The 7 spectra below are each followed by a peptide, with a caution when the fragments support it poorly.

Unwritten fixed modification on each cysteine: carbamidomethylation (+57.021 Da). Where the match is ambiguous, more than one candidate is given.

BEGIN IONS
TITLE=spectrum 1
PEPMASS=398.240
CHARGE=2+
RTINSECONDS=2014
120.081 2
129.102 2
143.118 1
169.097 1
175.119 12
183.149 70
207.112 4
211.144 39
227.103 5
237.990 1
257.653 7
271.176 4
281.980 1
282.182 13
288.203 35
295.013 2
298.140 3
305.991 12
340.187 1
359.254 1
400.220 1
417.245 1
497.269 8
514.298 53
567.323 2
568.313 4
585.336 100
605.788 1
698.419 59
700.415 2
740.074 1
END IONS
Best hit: PLAPELR
Est. probability: 99%
Species: Homo sapiens
Peak assignments:
AP internal 169.097
y1 175.119
a2 183.149
b2 211.144
PE internal 227.103
y4(2+) 257.653
y2-NH3 271.176
b3 282.182
y2 288.203
APE internal 298.140
PEL internal 340.187
y3-NH3 400.220
y3 417.245
y4-NH3 497.269
y4 514.298
y5-H2O 567.323
y5-NH3 568.313
y5 585.336
y6 698.419

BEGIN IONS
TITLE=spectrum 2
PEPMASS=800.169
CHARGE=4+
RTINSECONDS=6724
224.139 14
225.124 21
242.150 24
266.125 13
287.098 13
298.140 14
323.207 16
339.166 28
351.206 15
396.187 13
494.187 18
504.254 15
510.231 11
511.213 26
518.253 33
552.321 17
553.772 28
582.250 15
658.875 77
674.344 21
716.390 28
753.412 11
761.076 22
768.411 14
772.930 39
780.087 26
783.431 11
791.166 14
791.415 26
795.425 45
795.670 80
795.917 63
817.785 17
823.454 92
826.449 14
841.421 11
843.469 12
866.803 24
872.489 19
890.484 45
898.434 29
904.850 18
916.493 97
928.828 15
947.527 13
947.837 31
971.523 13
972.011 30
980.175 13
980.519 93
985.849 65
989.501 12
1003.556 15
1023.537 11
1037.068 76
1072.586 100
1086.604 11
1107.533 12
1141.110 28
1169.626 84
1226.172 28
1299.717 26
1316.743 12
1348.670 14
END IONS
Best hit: QLNGDAFIGHALQWTLDNVFLSTPNLRR selected as M+1
Est. probability: 90%
Species: Homo sapiens
Peak assignments:
b2-H2O 224.139
b2-NH3 225.124
b2 242.150
GHA internal 266.125
NGD internal 287.098
b3-NH3 339.166
b4-NH3 396.187
b5-H2O 510.231
b5-NH3 511.213
b10-H2O(2+) 518.253
y9(2+) 552.321
b11-H2O(2+) 553.772
b6-NH3 582.250
y11(2+) 658.875
b13-H2O(2+) 674.344
y12(2+) 716.390
y19(3+) 761.076
y13(2+) 772.930
y20(3+) 780.087
precursor-H2O(4+) 795.425
precursor-NH3(4+) 795.670
precursor-NH3(4+) 13C 795.917
y21(3+) 817.785
y14(2+) 823.454
y7-NH3 826.449
b8-H2O 841.421
y7 843.469
y22(3+) 866.803
y23(3+) 890.484
b9-H2O 898.434
y15(2+) 916.493
y24(3+) 928.828
y25(3+) 947.837
y16-H2O(2+) 971.523
y16-NH3(2+) 972.011
y16(2+) 980.519
y26(3+) 985.849
y27(3+) 1023.537
y17(2+) 1037.068
y18(2+) 1072.586
y9-NH3 1086.604
b11-NH3 1107.533
y19(2+) 1141.110
y20(2+) 1169.626
y21(2+) 1226.172
y22(2+) 1299.717
y11 1316.743
b13-NH3 1348.670

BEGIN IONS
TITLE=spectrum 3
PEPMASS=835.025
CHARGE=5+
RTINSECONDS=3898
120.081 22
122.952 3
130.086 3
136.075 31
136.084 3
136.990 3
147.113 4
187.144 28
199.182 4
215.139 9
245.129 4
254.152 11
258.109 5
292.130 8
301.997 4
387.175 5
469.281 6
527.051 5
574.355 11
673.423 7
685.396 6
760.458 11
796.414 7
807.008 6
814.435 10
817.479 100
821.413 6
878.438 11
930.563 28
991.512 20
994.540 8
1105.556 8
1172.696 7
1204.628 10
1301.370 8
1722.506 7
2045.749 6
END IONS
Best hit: TLASLQAEYQVLASLELQDGEDEGYFQELLGSVNSLLK
Est. probability: 90%
Species: Homo sapiens
Peak assignments:
imm. F 120.081
y1-NH3 130.086
imm. Y 136.075
y1 147.113
y3(2+) 187.144
b2 215.139
QE internal 258.109
YQ internal 292.130
y5 574.355
y6 673.423
b7 685.396
y7 760.458
b8-H2O 796.414
b8 814.435
y8 817.479
y9 930.563
b10 1105.556
y11 1172.696
b11 1204.628

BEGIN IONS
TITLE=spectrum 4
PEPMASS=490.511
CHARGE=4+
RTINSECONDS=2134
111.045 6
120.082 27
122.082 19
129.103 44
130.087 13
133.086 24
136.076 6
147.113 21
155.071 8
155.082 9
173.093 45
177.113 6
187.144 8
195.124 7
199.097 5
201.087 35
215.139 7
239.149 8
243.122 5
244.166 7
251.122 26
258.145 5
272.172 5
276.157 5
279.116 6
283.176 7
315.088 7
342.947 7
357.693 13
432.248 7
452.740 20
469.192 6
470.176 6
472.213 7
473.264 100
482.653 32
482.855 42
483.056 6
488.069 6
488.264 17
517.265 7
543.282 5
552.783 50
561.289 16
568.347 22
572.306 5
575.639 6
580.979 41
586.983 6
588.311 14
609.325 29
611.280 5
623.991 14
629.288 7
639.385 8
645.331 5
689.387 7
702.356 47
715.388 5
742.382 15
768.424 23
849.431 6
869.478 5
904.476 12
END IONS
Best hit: AEEGKNILAESQKEVGEK
Est. probability: 99%
Species: Homo sapiens
Peak assignments:
y1-H2O 129.103
y1-NH3 130.087
y1 147.113
a2 173.093
b2 201.087
y2-H2O 258.145
y2 276.157
y4 432.248
y8(2+) 452.740
y9(2+) 517.265
y5-H2O 543.282
y10(2+) 552.783
y5 561.289
y16(3+) 586.983
y11(2+) 609.325
b6-H2O 611.280
b6 629.288
y6 689.387
b7 742.382
y8 904.476

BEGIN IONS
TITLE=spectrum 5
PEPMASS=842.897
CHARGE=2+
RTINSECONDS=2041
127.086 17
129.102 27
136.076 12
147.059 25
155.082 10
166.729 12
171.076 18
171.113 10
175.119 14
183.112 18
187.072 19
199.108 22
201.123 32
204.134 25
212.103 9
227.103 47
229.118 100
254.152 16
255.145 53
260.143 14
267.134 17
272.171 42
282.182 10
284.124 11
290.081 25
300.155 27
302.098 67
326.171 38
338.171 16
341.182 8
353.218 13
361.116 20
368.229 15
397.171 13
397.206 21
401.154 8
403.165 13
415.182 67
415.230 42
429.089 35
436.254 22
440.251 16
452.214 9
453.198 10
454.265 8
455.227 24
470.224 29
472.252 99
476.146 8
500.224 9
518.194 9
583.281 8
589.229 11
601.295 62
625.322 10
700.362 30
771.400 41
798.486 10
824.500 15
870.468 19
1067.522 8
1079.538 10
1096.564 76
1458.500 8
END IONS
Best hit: [+43.0058]-LDADMPEVAVEGPNGK
Est. probability: 99%
Species: Homo sapiens
Peak assignments:
a1 129.102
y2 204.134
EGP internal 284.124
EVA internal 300.155
DAD internal 302.098
PEV internal 326.171
PEVA internal 397.206
y4 415.230
y5-NH3 455.227
y5 472.252
y6-H2O 583.281
b5 589.229
y6 601.295
PEVAVE internal 625.322
y7 700.362
y8 771.400
y9 870.468
y11-NH3 1079.538
y11 1096.564

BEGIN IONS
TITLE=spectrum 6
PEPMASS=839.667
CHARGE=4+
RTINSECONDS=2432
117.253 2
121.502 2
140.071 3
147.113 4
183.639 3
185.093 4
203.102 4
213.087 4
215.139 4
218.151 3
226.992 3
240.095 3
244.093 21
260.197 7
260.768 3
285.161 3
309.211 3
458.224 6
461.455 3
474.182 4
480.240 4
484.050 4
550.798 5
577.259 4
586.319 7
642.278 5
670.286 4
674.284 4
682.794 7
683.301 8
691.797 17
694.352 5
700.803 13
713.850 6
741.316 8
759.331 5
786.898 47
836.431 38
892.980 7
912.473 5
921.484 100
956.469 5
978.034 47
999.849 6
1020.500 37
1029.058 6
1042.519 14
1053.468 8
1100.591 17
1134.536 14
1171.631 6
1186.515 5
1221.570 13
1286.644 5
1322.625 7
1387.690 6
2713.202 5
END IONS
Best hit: ETEQDRPSQNNTIGLVGQTDAPEVTREELK selected as M+1
Est. probability: 90%
Species: Homo sapiens
Peak assignments:
y1 147.113
PS internal 185.093
a2 203.102
b2-H2O 213.087
TI internal 215.139
QD internal 244.093
y2 260.197
TEQD internal 474.182
y9(2+) 550.798
y10(2+) 586.319
b12-H2O(2+) 691.797
y12(2+) 694.352
b12(2+) 700.803
b6-H2O 741.316
b6 759.331
y14(2+) 786.898
y15(2+) 836.431
y16(2+) 892.980
y17-H2O(2+) 912.473
y17(2+) 921.484
y18(2+) 978.034
b9-H2O 1053.468
y9 1100.591
y10 1171.631
y11 1286.644
y12 1387.690

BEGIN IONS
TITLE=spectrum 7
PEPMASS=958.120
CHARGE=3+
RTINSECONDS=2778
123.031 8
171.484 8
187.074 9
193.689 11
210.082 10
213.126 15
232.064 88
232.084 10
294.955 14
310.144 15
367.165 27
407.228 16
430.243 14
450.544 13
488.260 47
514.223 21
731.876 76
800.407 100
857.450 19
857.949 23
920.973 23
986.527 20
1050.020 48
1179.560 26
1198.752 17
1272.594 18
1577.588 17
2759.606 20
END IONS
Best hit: LQSGEEEEEQ[+0.9840]IHSTGLEYPERPASR
Est. probability: 50%
Runners-up: LQ[+0.9840]SGEEEEEQIHSTGLEYPERPASR [35%]
The doubt is over which residue is modified.
Species: Homo sapiens
Peak assignments (best match):
y4 430.243
y8(2+) 488.260
y13(2+) 731.876
y14(2+) 800.407
y20(2+) 1179.560
y22(2+) 1272.594

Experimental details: The origin of the sample is Homo sapiens. The protease here was trypsin. The technique used to fragment the peptides was HCD.